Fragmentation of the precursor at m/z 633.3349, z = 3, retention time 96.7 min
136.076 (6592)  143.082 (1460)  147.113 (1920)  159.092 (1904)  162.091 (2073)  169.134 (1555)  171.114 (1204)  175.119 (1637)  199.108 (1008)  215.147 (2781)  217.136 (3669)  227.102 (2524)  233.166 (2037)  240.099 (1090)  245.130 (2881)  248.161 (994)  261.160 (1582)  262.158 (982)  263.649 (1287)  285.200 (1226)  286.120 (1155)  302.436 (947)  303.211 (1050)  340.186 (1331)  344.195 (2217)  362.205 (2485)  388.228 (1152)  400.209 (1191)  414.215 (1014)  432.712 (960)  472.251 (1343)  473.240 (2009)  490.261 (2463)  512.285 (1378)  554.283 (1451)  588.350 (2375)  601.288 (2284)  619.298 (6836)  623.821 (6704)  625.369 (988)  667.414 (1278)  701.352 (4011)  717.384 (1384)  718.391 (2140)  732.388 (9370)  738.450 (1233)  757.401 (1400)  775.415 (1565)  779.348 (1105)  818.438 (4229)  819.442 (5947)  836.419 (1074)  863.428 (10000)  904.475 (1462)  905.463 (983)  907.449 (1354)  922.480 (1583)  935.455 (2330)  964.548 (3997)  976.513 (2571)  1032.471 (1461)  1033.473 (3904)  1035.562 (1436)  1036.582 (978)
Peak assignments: 147.113 y1, 248.161 y2, 362.205 y3, 490.261 y4, 619.298 y5, 732.388 y6, 863.428 y7, 976.513 y8, 775.415 b6, 922.480 b7, 1035.562 b8, 344.195 y3-H2O, 472.251 y4-H2O, 473.240 y4-NH3, 601.288 y5-H2O, 286.120 b2-H2O, 414.215 b3-H2O, 757.401 b6-H2O, 904.475 b7-H2O, 905.463 b7-NH3, 162.091 a1
Leading candidate: [Acetyl]-FNKPFVFLMIEQNTK (45%) or FNK[Acetyl]PFVFLMIEQNTK (25%) or something unlisted (30%)
The peaks do not settle the modification site.

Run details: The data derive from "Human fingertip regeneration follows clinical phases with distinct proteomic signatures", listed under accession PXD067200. The analysed material came from Homo sapiens. The sample: material: wound fluid; clinical group: fingertip amputation wound; treatment: silicone finger cap. The peptides come from proteins digested with trypsin. The instrument in this experiment was Q Exactive HF.